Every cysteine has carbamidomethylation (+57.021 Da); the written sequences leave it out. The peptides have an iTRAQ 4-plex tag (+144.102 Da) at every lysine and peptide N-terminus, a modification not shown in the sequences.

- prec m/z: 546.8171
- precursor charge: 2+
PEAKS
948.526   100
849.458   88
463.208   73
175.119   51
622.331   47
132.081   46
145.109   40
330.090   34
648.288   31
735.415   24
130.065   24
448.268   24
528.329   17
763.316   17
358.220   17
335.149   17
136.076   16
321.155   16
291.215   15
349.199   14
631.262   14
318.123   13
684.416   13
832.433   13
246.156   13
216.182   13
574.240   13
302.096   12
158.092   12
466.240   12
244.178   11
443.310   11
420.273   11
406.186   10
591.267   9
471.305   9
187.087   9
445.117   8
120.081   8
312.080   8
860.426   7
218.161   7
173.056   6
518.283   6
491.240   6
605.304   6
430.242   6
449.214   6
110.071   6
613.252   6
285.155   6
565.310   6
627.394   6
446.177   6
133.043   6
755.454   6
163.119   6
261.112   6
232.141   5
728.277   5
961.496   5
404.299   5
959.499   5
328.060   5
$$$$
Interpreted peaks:
| m/z | ion |
|---|---|
| 175.119 | y1 +R |
| 466.240 | y4 +GAY |
| 565.310 | y5 +V |
| 622.331 | y6 +G |
| 735.415 | y7 +L |
| 849.458 | y8 +N |
| 244.178 | b1 +V |
| 358.220 | b2 +N |
| 471.305 | b3 +L |
| 528.329 | b4 +G |
| 627.394 | b5 +V |
| 684.416 | b6 +G |
| 755.454 | b7 +A |
| 158.092 | y1-NH3 |
| 321.155 | y2-NH3 |
| 449.214 | y4-NH3 |
| 605.304 | y6-NH3 |
| 832.433 | y8-NH3 |
| 216.182 | a1 |
| 443.310 | a3 |
| 285.155 | int. NLG |
| 136.076 | Y immonium |
| 145.109 | intact tag |
Putative peptide: VNLGVGAYR [0.99]
Modified residues: only the fixed ones | Molecular formula: C46[13C]3H81N14[15N]O13 | Theoretical neutral mass: 1091.6209 Da | Precursor mass error: -1.2 ppm | Matched intensity: 42% | Bond coverage: 8 of 8 | Source protein: Aspartate aminotransferase, cytoplasmic (Got1, P05201) | Residues: 34-42 | Taxon: Mus musculus

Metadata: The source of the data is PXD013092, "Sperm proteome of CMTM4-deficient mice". Organism of origin: Mus musculus. Experimental condition: material: sperm; itraq mix: Cmtm4 knockout and wild type. Enzyme: trypsin. The mass spectrometer was Q Exactive.